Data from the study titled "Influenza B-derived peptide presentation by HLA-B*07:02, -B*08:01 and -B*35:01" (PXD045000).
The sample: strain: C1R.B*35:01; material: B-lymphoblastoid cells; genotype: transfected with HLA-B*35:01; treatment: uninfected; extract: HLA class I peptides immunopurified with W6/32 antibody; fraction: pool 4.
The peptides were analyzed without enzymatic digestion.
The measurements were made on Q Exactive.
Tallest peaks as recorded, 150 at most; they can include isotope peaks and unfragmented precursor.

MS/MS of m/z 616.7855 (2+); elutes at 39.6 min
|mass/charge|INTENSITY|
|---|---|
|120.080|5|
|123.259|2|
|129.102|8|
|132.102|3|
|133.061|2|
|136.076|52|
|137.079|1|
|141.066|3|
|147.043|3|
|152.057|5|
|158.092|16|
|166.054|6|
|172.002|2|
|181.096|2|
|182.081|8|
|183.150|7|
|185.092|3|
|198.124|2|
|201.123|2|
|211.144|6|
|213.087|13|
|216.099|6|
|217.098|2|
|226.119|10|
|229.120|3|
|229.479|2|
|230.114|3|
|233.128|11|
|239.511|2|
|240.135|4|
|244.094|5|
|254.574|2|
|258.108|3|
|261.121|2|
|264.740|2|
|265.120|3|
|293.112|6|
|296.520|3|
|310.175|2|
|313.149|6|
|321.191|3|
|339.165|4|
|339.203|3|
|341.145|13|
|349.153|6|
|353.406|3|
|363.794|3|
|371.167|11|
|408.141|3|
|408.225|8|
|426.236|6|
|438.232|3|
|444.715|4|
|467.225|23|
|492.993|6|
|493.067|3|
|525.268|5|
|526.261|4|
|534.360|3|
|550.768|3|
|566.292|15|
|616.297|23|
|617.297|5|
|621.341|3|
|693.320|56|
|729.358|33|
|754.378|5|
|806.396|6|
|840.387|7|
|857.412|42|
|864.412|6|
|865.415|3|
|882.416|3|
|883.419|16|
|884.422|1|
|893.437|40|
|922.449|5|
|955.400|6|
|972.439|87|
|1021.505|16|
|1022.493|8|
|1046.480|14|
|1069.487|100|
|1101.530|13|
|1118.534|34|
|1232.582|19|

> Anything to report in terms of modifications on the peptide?
Modifications to report: none.

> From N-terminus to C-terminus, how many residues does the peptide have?
The peptide is 9 residues long.

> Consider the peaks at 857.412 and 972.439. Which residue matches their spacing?
Taking the difference yields 115.027, in agreement with aspartate (D), residue mass 115.027.

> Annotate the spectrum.
136.076 (immonium Y); 137.079 (immonium Y+i); 182.081 (y1); 185.092 (internal PD-CO); 213.087 (internal PD); 216.099 (internal DQ-CO); 233.128 (a2); 244.094 (internal DQ); 261.121 (b2); 293.112 (y2-H2O); 341.145 (internal PDQ); 467.225 (y3); 566.292 (y4); 729.358 (y5); 840.387 (y6-NH3); 857.412 (y6); 922.449 (b7); 955.400 (y7-NH3); 972.439 (y7); 1069.487 (y8)

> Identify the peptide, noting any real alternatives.
YPDQYVREY 0.99
Likely interfering peptide: NAYEDLSQKY (2+, m/z 615.79): 310.175 (y2); 349.153 (b3); 438.232 (y3); 525.268 (y4); 882.416 (y7)